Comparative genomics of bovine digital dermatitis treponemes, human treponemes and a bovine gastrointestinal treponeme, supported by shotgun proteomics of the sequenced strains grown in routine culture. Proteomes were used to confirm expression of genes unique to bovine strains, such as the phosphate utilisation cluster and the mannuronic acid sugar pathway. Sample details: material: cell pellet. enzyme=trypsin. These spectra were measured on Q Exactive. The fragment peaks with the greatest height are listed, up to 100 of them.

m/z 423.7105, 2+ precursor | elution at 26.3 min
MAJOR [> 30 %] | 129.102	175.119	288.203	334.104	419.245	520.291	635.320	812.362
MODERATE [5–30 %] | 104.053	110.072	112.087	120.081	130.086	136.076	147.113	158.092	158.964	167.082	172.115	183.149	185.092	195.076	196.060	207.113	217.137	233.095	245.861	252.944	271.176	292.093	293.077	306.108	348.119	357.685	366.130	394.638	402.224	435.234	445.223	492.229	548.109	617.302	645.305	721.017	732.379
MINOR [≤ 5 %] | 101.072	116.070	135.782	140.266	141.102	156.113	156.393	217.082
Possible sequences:
#1 NPDTMIR 0.99
PTMs: none
Molecular formula: C34H59N11O12S
Theoretical neutral mass: 845.4065 Da
Backbone bonds with an ion: 6 of 6
Observed mass: 845.406 Da
Stretches of unproven order: none
Annotated peaks: immonium M (104.05) | immonium R-17 (112.09) | y1-17 (158.09) | y1 (175.12) | b2-17 (195.08) | int(DT) (217.08) | int(TM) (233.10) | y2-17 (271.18) | y2 (288.20) | y6-18^2+ (357.69) | y3 (419.25) | y4 (520.29) | y5 (635.32) | y6 (732.38)